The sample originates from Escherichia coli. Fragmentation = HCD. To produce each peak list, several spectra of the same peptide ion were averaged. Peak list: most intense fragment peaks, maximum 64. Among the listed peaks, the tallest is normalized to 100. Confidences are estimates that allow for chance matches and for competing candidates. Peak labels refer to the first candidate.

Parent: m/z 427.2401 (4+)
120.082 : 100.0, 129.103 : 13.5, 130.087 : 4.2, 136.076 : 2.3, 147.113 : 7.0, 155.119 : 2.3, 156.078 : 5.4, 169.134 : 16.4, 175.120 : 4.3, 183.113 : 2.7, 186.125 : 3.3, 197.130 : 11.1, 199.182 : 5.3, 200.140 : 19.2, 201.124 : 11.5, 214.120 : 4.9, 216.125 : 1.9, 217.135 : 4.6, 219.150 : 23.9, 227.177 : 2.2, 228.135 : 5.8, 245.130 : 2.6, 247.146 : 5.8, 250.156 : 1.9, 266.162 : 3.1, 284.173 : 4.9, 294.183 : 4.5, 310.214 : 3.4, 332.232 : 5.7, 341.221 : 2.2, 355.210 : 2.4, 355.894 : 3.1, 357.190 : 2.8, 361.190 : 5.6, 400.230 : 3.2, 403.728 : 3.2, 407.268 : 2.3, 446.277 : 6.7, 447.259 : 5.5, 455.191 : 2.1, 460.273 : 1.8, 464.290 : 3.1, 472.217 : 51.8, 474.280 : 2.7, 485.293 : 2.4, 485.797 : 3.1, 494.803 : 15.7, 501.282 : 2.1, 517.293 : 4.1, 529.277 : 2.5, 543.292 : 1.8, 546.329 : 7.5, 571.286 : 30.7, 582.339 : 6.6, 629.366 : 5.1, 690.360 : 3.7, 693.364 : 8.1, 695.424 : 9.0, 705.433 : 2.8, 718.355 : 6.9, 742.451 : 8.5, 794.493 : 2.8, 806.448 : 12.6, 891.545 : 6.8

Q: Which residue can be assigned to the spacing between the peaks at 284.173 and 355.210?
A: Difference 71.037, in line with alanine (A) (residue mass 71.037).

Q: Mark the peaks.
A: 147.113 [y1], 284.173 [y2], 355.210 [y3], 582.339 [y6], 695.424 [y7], 794.493 [y8], 891.545 [y9], 446.277 [y9++], 494.803 [y10++], 357.190 [b3], 472.217 [b4], 571.286 [b5], 718.355 [b6], 129.103 [y1-H2O], 130.087 [y1-NH3], 266.162 [y2-H2O], 455.191 [b4-NH3], 543.292 [a5], 690.360 [a6], 169.134 [internal-PV-CO], 197.130 [internal-PV], 217.135 [internal-FP-CO], 219.150 [internal-VF-CO], 228.135 [internal-GVA], 245.130 [internal-FP], 247.146 [internal-VF], 294.183 [internal-PPV], 310.214 [internal-PVI], 341.221 [internal-IGVA], 407.268 [internal-PPVI], 464.290 [internal-PPVIG], 120.082 [immonium F]

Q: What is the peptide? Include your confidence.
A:
#1 RAEDVFPPVIGVAAHK | 99%

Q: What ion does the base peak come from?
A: Ion immonium F is the peak at m/z 120.082: the immonium ion of phenylalanine.

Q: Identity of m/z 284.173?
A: m/z 284.173 is due to y2, that is, the last 2 residues (HK), charge 1+.

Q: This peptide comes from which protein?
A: Protein SopA (sopA, P62556), residues 100 to 115.

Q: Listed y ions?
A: y1, y2, y3, y6, y7, y8, y9 and y10.